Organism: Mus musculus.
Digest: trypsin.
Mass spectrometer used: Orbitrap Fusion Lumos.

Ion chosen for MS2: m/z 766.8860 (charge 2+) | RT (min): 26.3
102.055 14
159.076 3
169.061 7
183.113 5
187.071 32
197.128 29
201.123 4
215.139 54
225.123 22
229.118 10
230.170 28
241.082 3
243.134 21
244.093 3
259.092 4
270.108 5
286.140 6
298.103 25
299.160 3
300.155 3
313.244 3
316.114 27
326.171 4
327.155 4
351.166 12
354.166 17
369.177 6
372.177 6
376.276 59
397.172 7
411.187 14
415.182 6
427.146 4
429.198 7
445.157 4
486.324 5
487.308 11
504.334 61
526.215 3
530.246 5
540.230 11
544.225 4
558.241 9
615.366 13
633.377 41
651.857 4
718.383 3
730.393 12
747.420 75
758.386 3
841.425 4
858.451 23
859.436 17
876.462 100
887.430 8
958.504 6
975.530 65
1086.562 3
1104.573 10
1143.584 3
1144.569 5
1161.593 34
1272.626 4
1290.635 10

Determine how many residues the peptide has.
The peptide is 11 residues long.

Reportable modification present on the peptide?
Yes, list a TMT 6/10/11-plex tag on K11.

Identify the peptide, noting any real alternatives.
ELEGEVENEQK[TMT6plex]
Confidence: 99%
Close rivals: -

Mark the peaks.
mz,ion
102.055,a1
159.076,internal EG-CO
169.061,internal EG-H2O
187.071,internal EG
201.123,internal EV-CO
215.139,a2
225.123,b2-H2O
229.118,internal EV
230.170,cleaved tag
243.134,b2
244.093,internal EN
286.140,internal GEV
298.103,internal EGE-H2O
300.155,internal LEG
316.114,internal EGE
354.166,b3-H2O
372.177,b3
376.276,y1
411.187,b4-H2O
415.182,internal EGEV
429.198,b4
486.324,y2-H2O
487.308,y2-NH3
504.334,y2
530.246,a5
540.230,b5-H2O
558.241,b5
615.366,y3-H2O
633.377,y3
730.393,y4-NH3
747.420,y4
858.451,y5-H2O
859.436,y5-NH3
876.462,y5
958.504,y6-NH3
975.530,y6
1086.562,y7-H2O
1104.573,y7
1143.584,y8-H2O
1144.569,y8-NH3
1161.593,y8
1272.626,y9-H2O
1290.635,y9

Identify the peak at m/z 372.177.
The peak at m/z 372.177 belongs to b3, i.e. the first 3 residues (ELE), charge 1+.

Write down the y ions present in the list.
y1, y2, y3, y4, y5, y6, y7, y8 and y9.